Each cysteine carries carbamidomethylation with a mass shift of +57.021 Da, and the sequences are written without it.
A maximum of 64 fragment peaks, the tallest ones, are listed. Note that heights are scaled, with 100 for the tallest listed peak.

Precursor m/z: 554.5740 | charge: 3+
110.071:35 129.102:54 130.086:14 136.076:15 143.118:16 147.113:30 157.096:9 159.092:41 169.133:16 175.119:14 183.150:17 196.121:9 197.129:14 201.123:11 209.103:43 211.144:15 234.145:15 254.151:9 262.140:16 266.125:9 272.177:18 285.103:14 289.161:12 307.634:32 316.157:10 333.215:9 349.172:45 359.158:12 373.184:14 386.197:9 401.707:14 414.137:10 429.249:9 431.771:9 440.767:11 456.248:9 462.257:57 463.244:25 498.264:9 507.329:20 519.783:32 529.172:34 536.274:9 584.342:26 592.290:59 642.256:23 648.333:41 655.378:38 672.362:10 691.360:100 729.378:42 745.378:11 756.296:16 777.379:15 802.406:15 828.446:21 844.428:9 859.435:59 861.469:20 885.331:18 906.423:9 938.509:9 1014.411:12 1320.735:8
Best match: M(ox)HEDINEEWISDK 99%
PTMs: oxidation on M1 | Calculated mass: 1660.7039 Da | Matched intensity: 33% | Backbone bonds with an ion: 10 of 12 | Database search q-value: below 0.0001 | Precursor neutral mass: 1660.700 Da
Identified fragments: {"y1": 147.11, "y2": 262.14, "y3": 349.17, "y4": 462.26, "y5": 648.33, "y6": 777.38, "y7": 906.42, "b2": 285.10, "b4": 529.17, "b5": 642.26, "b6": 756.30, "y1-H2O": 129.10, "y1-NH3": 130.09, "y5-NH3^2": 316.16, "H immonium": 110.07, "W immonium": 159.09}
Probable second peptide in the scan: KADIGVAM(ox)GIVGSDVSK/3 at m/z 554.96, with y2 234.15, y3 333.22, b6 584.34, y6 592.29, b7 655.38, y7 691.36, b9 859.44, y9 861.47

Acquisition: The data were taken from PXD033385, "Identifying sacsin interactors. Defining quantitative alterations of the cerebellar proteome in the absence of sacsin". The study's record names Homo sapiens and Mus musculus. Enzymatic digestion was performed using trypsin. Fragmentation = HCD.